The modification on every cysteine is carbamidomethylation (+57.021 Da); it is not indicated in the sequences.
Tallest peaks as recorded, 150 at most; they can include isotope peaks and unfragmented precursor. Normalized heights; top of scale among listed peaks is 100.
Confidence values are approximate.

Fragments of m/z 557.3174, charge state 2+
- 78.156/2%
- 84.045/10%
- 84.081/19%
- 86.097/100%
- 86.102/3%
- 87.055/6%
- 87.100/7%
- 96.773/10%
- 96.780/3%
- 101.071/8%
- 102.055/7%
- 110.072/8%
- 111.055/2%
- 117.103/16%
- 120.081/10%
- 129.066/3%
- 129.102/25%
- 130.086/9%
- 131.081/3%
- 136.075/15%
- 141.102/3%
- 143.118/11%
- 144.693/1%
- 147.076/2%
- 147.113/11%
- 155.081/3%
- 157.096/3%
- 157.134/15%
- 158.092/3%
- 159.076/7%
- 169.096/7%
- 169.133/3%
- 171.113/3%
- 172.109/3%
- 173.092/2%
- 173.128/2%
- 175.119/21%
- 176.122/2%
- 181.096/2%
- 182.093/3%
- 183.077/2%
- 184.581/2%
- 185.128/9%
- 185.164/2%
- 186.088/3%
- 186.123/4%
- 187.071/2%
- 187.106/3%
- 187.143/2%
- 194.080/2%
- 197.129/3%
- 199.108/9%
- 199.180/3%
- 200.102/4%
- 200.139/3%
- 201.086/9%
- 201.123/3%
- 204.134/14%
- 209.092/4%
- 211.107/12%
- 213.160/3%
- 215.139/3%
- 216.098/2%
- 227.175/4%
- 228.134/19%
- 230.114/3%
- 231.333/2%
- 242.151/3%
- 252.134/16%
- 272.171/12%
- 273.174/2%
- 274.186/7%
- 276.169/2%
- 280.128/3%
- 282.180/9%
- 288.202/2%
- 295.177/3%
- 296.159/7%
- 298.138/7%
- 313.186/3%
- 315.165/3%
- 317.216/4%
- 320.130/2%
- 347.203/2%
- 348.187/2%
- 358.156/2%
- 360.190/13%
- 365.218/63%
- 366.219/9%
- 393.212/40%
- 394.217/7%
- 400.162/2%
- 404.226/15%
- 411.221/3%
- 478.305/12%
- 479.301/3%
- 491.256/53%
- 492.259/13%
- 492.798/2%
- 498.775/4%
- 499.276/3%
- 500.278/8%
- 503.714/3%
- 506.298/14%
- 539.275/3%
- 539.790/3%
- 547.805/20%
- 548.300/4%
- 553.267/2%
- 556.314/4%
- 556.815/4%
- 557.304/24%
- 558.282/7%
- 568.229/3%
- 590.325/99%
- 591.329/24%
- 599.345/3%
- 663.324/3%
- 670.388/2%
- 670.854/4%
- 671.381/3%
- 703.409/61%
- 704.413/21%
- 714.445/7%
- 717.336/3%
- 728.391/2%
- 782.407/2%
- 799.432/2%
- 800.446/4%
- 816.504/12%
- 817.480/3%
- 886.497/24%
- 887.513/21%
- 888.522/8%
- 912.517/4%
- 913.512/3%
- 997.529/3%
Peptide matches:
* EPALIVSGATR, 98%
Modified residues: none; Formula: C48H84N14O16; Calculated monoisotopic mass: 1112.6190 Da; Error: +1.1 ppm; Bond coverage: 10 of 10; Neutral mass: 1112.620 Da; Cleavage: one end was not made by the enzyme; Residues the ladder does not order: none
Annotated peaks: immonium L/I at 86.097, y6 at 590.325, y7 at 703.409, y5 at 491.256, b4-H2O at 393.212, y6 isotope at 591.329, y9 at 887.513, y7 isotope at 704.413, y1 at 175.119, y4 at 404.226, internal AL-CO at 157.134, b5-H2O at 506.298, y5 isotope at 492.259, y8 at 816.504, immonium E-H2O at 84.045, internal AL at 185.128, a2 at 199.108, internal PAL at 282.180, y9 isotope at 888.522, internal GA-CO at 101.071, b4-H2O isotope at 394.217, a1 at 102.055, internal PA at 169.096, immonium L/I isotope at 87.100, b3 at 298.138, b2-H2O at 209.092, parent-H2O 2+ at 548.300, internal LI at 227.175, b3-H2O at 280.128, internal LI-CO at 199.180, internal AT-H2O at 155.081, b4 at 411.221, internal GAT at 230.114, y1-NH3 at 158.092, internal GA at 129.066, internal PA-CO at 141.102, internal VS at 187.106, internal IV at 213.160, internal VSGA at 315.165, y2 at 276.169, y1 isotope at 176.122, internal AT at 173.092, internal SGA at 216.098, y3 at 347.203, y10 2+ at 492.798, internal IV-CO at 185.164

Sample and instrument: Sample conditions: organism: Synechococcus; treatment: cyanophage infection. The digesting enzyme was trypsin. The fragmentation method was HCD, and the measurements were made on Q Exactive.